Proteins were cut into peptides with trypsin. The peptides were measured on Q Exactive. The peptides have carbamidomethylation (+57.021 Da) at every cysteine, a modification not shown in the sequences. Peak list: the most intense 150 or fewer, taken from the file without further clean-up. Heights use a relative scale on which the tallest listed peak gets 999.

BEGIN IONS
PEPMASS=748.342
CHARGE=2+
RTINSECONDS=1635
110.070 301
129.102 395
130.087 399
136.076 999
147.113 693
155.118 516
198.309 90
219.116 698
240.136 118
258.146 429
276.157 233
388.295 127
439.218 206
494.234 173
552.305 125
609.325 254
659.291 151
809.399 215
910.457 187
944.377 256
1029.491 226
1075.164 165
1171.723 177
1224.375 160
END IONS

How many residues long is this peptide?
13 amino acid residues.

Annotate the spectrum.
147.113 y1+ +K, 276.157 y2+ +E, 439.218 y3+ +Y, 552.305 y4+ +L, 609.325 y5+ +G, 809.399 y7+ +AE, 910.457 y8+ +T, 944.377 b9+, 129.102 y1-H2O+, 130.087 y1-NH3+, 258.146 y2-H2O+, 1029.491 y9-H2O+, 219.116 a2+, 110.070 imm. H, 136.076 imm. Y

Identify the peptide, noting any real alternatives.
M(+15.99)VDSHTAEGLYEK
Probability: 0.99

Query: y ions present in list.
y1, y2, y3, y4, y5, y7 and y8.

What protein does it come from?
Glycine reductase complex protein GrdC (grdC, S6A7X5, Treponema pedis), residues 152 to 164.